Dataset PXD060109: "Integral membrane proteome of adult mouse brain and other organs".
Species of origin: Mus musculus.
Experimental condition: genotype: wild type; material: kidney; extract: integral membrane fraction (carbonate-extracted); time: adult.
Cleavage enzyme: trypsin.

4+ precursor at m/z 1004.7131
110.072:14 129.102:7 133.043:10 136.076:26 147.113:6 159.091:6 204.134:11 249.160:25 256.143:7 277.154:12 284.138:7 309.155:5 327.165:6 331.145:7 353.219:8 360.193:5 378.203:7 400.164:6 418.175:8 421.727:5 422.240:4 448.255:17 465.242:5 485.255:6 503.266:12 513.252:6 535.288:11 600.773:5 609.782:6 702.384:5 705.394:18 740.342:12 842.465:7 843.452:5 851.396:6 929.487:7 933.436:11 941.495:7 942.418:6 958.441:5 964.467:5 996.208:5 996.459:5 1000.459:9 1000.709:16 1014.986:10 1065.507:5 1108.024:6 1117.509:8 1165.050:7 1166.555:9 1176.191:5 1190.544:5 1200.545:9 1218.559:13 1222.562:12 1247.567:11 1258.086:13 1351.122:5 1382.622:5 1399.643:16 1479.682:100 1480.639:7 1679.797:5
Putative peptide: YLTLTHNC[Carbamidomethyl]NTPWADNWLVDRGDDEAESHGLSPFGK - very strong
Chemical formula: C176H255N49O58S | Mass error: +0.0 ppm | Bond coverage: 19 of 34 | From protein: Dipeptidase 1 (Dpep1, P31428) | Residues: 163-197 | Residues whose order the peaks leave open: Y1-L2, L4-N9, V18-D19, R20-E26, G29-L30, P32-F33
Assignments: imm. H 110.072 | y1-H2O 129.102 | imm. C(cam) 133.043 | imm. Y 136.076 | y1 147.113 | imm. W 159.091 | y2 204.134 | a2 249.160 | int(PW-CO) 256.143 | b2 277.154 | int(PW) 284.138 | b3-H2O 360.193 | b3 378.203 | y8(2+) 421.727 | y4 448.255 | y9(2+) 465.242 | y5 535.288 | b10-H2O(2+) 600.773 | b10(2+) 609.782 | y7 705.394 | y16(2+) 851.396 | y9 929.487 | y25(3+) 933.436 | y18(2+) 958.441 | precursor-NH3(4+) 1000.459 | precursor-NH3(4+) iso1 1000.709 | y19(2+) 1014.986 | y20(2+) 1108.024 | b9 1117.509 | y21(2+) 1165.050 | b10-H2O 1200.545 | b10 1218.559 | y22(2+) 1222.562 | y23(2+) 1258.086 | y24(2+) 1351.122 | y25(2+) 1399.643
Further peaks fit a co-eluting peptide: GLC[Carbamidomethyl]SLPSETTMMADIVER (2+), giving b3 331.145 | b4 418.175 | y6 702.384 | y9 1065.507 | y10 1166.555 | y12 1382.622 | y13 1479.682 | y15 1679.797